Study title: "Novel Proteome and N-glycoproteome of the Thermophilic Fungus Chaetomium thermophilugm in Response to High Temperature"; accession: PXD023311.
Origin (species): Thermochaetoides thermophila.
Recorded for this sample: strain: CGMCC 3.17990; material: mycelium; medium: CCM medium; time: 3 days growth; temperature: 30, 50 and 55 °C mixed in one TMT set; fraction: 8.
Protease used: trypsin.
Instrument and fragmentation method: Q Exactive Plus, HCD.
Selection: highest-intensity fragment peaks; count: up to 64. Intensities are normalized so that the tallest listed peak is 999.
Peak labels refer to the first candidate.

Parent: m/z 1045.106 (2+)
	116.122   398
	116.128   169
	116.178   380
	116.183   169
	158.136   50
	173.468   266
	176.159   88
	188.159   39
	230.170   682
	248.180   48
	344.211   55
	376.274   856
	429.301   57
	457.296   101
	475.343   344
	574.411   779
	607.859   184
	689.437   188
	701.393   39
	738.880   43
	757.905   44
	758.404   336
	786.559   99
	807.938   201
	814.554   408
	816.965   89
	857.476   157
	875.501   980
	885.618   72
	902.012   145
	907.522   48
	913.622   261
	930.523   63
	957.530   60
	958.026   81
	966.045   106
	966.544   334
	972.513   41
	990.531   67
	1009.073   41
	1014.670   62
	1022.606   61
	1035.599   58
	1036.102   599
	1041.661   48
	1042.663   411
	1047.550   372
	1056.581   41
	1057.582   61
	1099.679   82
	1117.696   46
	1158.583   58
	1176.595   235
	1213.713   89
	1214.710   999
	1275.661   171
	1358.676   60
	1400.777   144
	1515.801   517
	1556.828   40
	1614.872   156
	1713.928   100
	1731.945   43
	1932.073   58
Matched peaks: 1214.710 b_8; 875.501 y_6; 376.274 y_1; 574.411 y_3; 230.170 whole tag; 1036.102 precursor-18(2+); 1515.801 b_11; 1042.663 b_6; 814.554 b_4; 1047.550 y_8; 475.343 y_2; 758.404 b_11(2+); 913.622 b_5; 1176.595 y_9; 807.938 b_12(2+); 689.437 y_4; 607.859 b_8(2+); 1275.661 y_10; 857.476 b_13(2+); 1614.872 b_12; 902.012 y_13(2+); 1400.777 b_10; 457.296 b_3; 1713.928 b_13; 786.559 a_4; 816.965 y_11(2+); 1099.679 b_7; 990.531 y_7; 1014.670 a_6; 1158.583 y_9-18; 429.301 a_3; 344.211 b_2; 972.513 y_7-18
Plausible peptides:
1. (+229.16)-GGLK(+229.16)VEGDGEDVVK(+229.16) [99%]
PTMs: a TMT 6/10/11-plex tag on the N-terminus, a TMT 6/10/11-plex tag on K4 and a TMT 6/10/11-plex tag on K14 | Molecular formula: C83[13C]12H160N19[15N]3O29 | Theoretical neutral mass: 2088.2035 Da | Bonds covered: 12 of 13 | From protein: Uncharacterized protein (CTHT_0000280, G0RXT1) | Position in protein: 99-112 | Organism: Chaetomium thermophilum | Precursor neutral mass: 2088.197 Da